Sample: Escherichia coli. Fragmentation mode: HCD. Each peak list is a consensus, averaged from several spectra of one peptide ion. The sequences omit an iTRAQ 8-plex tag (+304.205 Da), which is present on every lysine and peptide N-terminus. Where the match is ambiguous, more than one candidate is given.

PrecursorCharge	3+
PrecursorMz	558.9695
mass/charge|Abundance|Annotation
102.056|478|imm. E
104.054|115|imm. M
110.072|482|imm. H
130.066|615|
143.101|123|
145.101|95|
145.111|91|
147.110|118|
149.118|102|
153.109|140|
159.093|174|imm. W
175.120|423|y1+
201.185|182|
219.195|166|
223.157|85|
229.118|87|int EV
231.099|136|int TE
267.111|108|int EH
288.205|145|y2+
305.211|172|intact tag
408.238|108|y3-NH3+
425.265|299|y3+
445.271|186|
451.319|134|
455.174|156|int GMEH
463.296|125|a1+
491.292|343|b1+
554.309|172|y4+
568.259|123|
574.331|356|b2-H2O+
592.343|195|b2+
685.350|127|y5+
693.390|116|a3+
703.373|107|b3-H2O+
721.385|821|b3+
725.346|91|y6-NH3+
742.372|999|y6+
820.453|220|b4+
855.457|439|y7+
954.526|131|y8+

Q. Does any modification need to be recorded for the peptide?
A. The answer is no.

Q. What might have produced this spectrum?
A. WTEVIGMEHIR (99%)

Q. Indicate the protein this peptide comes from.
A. Lipid A biosynthesis lauroyltransferase (lpxL, P0ACV0), residues 107 to 117.

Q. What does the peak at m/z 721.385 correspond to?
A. Assignment for m/z 721.385: b3+, i.e. the first 3 residues (WTE), charge 1+.